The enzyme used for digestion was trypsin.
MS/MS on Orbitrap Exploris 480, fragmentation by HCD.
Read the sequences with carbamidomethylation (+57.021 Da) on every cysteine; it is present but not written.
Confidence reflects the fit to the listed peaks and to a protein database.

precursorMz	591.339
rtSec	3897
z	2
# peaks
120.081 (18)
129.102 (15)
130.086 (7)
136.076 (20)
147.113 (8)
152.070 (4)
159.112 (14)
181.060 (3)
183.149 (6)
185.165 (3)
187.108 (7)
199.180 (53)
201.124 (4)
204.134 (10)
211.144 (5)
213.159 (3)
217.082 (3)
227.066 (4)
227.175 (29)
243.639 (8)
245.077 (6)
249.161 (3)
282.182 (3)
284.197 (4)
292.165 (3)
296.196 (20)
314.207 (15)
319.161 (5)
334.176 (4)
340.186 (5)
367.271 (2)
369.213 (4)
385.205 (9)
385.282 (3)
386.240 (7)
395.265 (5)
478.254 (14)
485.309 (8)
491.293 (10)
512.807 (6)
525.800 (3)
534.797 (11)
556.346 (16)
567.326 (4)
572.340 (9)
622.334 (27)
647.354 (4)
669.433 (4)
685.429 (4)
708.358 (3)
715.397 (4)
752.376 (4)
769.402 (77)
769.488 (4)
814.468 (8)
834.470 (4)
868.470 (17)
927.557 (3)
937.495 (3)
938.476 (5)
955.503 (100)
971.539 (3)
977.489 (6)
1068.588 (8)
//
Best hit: LLSVFMSRTK - 0.99
PTMs: none | Matched intensity: 70% | Residues whose order the peaks leave open: S7-T9
Fragment assignments: 120.081: F immonium, 129.102: y1-H2O, 130.086: y1-NH3, 147.113: y1, 159.112: int. SV-CO, 187.108: int. SV, 199.180: a2, 201.124: int. LS, 227.175: b2, 296.196: b3-H2O, 314.207: b3, 334.176: int. SVF, 385.205: y6++, 395.265: b4-H2O, 478.254: y8++, 491.293: y4, 534.797: y9++, 622.334: y5, 752.376: y6-NH3, 769.402: y6, 868.470: y7, 937.495: y8-H2O, 938.476: y8-NH3, 955.503: y8, 1068.588: y9